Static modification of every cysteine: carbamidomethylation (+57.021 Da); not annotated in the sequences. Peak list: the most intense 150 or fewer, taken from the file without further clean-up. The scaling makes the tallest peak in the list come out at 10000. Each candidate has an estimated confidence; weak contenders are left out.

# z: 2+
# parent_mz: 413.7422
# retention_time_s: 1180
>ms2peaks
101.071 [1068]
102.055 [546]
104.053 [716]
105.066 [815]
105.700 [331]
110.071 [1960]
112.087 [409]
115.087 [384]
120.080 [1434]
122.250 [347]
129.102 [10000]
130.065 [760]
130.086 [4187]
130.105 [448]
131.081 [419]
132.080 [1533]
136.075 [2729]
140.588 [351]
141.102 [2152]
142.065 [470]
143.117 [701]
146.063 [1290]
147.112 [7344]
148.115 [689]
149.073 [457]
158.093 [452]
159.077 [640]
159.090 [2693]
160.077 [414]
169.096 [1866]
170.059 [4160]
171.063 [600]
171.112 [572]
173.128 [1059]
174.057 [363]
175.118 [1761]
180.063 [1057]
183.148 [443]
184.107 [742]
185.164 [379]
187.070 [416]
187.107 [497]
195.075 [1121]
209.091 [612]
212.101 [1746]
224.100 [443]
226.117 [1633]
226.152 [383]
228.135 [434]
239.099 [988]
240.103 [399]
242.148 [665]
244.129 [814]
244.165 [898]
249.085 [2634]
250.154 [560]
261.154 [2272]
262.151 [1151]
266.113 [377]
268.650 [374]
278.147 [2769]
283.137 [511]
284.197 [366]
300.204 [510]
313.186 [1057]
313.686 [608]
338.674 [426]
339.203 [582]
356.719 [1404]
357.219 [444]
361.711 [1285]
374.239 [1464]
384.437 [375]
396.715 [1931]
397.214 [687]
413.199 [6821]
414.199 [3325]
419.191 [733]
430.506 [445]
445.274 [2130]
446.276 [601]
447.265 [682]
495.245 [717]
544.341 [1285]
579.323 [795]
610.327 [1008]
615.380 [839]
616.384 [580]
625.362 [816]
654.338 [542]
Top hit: NPAVAINK
Est. probability: 99%
Lower-ranked matches: nothing close
PTMs: none
Elemental formula: C36H63N11O11
Theoretical neutral mass: 825.4709 Da
Error: -1.2 ppm
Order not shown by the fragments: none
Fragment matches:
mz,ion
129.102,y1-H2O
130.086,y1-NH3
130.105,y1-H2O isotope
147.112,y1
148.115,y1 isotope
184.107,a2
195.075,b2-NH3
212.101,b2
242.148,int(AVA)
244.129,y2-NH3
261.154,y2
266.113,b3-NH3
283.137,b3
284.197,int(VAI)
339.203,int(PAVA)
356.719,y7++
357.219,y7++ isotope
374.239,y3
445.274,y4
446.276,y4 isotope
544.341,y5
615.380,y6
616.384,y6 isotope

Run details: Digested with trypsin. Acquisition: HCD on Q Exactive.